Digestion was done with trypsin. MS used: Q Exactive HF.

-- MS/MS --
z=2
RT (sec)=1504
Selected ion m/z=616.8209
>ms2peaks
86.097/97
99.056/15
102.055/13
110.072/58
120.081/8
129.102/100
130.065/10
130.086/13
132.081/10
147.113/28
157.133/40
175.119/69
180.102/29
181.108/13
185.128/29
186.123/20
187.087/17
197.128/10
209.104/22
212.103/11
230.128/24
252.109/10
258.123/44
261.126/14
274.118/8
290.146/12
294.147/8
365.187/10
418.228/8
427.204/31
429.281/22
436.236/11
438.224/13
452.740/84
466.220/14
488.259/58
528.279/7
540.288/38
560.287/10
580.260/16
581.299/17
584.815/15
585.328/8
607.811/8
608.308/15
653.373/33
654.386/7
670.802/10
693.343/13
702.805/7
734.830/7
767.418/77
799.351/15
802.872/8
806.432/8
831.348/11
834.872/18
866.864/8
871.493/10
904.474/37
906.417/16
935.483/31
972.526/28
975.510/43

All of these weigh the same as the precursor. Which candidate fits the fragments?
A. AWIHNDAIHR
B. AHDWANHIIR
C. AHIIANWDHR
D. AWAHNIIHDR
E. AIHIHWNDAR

Answer: D
b and y ions matched in the spectrum: 5 for A, 3 for B, 5 for C, 16 for D and 3 for E.

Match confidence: confident
Annotated peaks:
175.119	y1
290.146	y2
427.204	y3
540.288	y4
653.373	y5
767.418	y6
904.474	y7
452.740	y7(2+)
975.510	y8
488.259	y8(2+)
581.299	y9(2+)
258.123	b2
466.220	b4
580.260	b5
693.343	b6
806.432	b7
230.128	a2
438.224	a4
607.811	precursor-H2O(2+)
608.308	precursor-NH3(2+)
181.108	internal AH-CO
209.104	internal AH
252.109	internal HN
86.097	L/I immonium
110.072	H immonium